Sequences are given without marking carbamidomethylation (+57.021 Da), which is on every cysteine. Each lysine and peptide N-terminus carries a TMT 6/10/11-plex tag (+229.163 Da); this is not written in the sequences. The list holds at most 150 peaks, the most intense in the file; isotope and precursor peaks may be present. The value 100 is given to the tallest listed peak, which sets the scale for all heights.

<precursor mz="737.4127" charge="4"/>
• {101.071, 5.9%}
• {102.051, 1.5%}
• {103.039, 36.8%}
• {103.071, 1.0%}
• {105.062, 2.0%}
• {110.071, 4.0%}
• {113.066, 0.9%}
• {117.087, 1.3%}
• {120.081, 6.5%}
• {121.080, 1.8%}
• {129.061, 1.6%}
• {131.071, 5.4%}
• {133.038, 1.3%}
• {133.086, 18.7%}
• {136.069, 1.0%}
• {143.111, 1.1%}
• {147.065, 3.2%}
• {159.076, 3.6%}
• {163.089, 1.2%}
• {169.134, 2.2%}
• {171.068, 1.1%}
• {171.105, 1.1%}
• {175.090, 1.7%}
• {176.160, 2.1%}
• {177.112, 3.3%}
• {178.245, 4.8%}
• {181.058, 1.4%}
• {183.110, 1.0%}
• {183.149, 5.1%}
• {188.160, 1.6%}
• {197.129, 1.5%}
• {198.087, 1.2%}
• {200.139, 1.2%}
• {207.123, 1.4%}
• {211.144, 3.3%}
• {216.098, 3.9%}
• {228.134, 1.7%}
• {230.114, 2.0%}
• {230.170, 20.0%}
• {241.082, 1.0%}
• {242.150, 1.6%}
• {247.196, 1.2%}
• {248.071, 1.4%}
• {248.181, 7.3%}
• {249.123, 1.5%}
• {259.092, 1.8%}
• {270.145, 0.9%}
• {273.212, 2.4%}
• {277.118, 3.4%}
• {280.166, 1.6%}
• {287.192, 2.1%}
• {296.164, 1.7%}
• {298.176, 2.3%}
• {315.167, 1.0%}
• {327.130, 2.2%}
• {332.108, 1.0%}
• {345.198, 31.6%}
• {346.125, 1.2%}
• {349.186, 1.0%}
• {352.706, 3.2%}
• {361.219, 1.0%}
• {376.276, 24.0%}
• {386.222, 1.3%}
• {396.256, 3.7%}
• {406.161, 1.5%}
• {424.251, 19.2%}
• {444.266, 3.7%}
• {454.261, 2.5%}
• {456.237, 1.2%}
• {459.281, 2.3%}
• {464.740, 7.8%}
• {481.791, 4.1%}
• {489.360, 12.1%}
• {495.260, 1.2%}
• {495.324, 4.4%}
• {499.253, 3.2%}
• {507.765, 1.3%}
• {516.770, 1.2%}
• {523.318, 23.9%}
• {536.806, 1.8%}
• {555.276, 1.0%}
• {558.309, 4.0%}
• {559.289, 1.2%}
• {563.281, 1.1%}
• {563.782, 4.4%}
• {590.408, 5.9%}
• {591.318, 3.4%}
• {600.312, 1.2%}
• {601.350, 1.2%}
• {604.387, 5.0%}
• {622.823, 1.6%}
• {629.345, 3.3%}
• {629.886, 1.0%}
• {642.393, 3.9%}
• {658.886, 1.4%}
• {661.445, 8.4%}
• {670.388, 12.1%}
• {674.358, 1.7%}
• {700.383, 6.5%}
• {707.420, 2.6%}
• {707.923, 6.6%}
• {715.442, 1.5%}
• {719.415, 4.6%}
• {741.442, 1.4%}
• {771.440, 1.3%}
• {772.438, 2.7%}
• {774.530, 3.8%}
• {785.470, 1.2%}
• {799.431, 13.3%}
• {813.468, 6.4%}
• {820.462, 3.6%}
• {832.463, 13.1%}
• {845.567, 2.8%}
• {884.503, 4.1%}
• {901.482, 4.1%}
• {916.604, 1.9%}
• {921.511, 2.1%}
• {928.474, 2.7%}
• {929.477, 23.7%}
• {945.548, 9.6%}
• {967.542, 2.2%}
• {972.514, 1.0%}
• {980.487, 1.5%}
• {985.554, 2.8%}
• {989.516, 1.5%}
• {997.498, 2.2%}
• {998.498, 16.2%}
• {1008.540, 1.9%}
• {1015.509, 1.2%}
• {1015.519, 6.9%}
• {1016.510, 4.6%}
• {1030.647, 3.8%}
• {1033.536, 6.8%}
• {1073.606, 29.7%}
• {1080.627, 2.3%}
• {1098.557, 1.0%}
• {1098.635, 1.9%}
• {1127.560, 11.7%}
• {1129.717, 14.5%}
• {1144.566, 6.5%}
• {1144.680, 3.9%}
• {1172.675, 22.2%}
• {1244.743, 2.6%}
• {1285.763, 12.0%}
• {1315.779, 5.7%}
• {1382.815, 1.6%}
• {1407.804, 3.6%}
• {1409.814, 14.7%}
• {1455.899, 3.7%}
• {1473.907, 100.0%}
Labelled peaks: 376.276 is y(1), 489.360 is y(2), 604.387 is y(3), 719.415 is y(4), 820.462 is y(5), 921.511 is y(6), 1008.540 is y(7), 454.261 is b(2), 591.318 is b(3), 296.164 is b(3)²⁺, 352.706 is b(4)²⁺, 832.463 is b(5), 945.548 is b(6), 1073.606 is b(7), 1172.675 is b(8), 1285.763 is b(9), 1382.815 is b(10), 741.442 is b(11)²⁺, 1144.680 is a(8), 280.166 is internal-PIS-H2O, 298.176 is internal-PIS, 332.108 is internal-TDD, 101.071 is immonium Q, 110.071 is immonium H, 230.170 is cleaved tag
Peptide call: SHHLQLQVIPVPISCSTTDDIK, good
PTMs: only the fixed ones
Theoretical neutral mass: 2945.6050 Da
Error: +5.7 ppm
Matched intensity: 23%
Cleavages seen: 17 of 21
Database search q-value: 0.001
From protein: CWF19-like protein 1 (CWF19L1, Q69YN2)
Species: Homo sapiens
Neutral mass: 2945.622 Da
Order not shown by the fragments: S1-H2, P12-C15

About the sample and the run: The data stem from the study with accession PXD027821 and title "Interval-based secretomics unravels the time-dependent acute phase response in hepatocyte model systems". The sample was sourced from Homo sapiens. Conditions of this sample: material: secretome (cell culture supernatant). Proteins were cut into peptides with trypsin. Acquisition instrument: Q Exactive.